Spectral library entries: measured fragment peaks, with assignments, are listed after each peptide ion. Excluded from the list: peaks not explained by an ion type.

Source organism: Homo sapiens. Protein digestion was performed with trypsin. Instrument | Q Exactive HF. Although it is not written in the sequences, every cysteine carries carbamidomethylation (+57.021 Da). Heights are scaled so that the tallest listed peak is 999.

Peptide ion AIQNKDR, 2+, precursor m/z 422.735
101.071 95 imm Q
157.134 999 a2+
175.120 364 y1+
185.129 80 b2+
290.144 66 y2+
321.669 396 y5-H2O++
322.161 321 y5-NH3++
387.216 155 y6++
418.241 79 y3+
532.288 327 y4+
642.331 180 y5-H2O+
643.317 378 y5-NH3+
660.345 862 y5+
Confidence: high

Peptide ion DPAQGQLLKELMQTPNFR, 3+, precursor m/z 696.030
104.053 192 imm M
120.081 999 imm F
175.119 558 y1+
185.092 529 a2+
186.088 567 internal-QG
213.086 569 b2+
243.135 196 internal-EL
284.125 550 b3+
299.171 182 internal-GQL
412.179 152 b4+
533.286 688 y4+
634.328 657 y5+
762.389 809 y6+
837.941 254 y14++
893.428 866 y7+
1006.503 219 y8+
1135.554 322 y9+
1263.632 224 y10+
Confidence: high

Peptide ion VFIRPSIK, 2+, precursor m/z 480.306
120.081 999 imm F
129.102 893 y1-H2O+
130.087 603 y1-NH3+
147.113 832 y1+
219.149 632 a2+
247.144 261 b2+
430.769 232 y7++
444.279 82 y4+
516.334 92 b4+
600.385 227 y5+
696.442 76 y6-NH3+
700.411 419 b6+
713.466 891 y6+
785.506 694 a7+
813.495 118 b7+
860.539 758 y7+
Confidence: high